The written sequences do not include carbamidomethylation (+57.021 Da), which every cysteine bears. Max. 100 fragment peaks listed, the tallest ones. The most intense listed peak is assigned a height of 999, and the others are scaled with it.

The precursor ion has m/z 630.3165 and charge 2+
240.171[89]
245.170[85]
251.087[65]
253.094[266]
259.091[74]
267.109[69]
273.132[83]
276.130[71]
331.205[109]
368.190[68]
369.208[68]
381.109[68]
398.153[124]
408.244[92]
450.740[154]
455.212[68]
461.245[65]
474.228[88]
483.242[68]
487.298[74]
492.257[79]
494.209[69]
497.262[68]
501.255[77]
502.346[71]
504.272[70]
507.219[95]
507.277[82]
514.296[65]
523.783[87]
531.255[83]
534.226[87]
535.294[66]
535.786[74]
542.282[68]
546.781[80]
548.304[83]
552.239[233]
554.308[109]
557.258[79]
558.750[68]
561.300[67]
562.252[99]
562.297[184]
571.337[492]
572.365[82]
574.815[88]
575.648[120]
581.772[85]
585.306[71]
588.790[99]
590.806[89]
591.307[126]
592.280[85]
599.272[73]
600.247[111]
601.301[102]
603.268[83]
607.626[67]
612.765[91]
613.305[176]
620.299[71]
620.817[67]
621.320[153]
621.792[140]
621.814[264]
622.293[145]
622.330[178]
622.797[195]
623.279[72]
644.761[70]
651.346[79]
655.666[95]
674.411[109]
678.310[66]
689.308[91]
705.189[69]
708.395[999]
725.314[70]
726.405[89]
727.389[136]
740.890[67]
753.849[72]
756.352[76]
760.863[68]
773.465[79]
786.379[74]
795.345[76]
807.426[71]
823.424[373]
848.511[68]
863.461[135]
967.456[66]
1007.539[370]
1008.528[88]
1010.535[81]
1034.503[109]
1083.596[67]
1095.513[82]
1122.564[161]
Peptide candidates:
- HDALDHPWLR [very strong]
Chemical formula: C57H82N18O15
Calculated mass: 1258.6207 Da
Mass error: -1.8 ppm
Cleavages seen: 5 of 9
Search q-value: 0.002
Peak assignments: 571.34 -> y4, 708.40 -> y5 +H, 823.42 -> y6 +D, 1007.54 -> y8 +AL, 504.27 -> y8++, 1122.56 -> y9 +D, 253.09 -> b2 +HD, 552.24 -> b5 +ALD, 689.31 -> b6 +H, 554.31 -> y4-NH3, 534.23 -> b5-H2O, 621.32 -> p-H2O++, 621.81 -> p-NH3++

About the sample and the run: Sample: Adineta vaga. For digestion, trypsin was used. The data come from timsTOF Pro.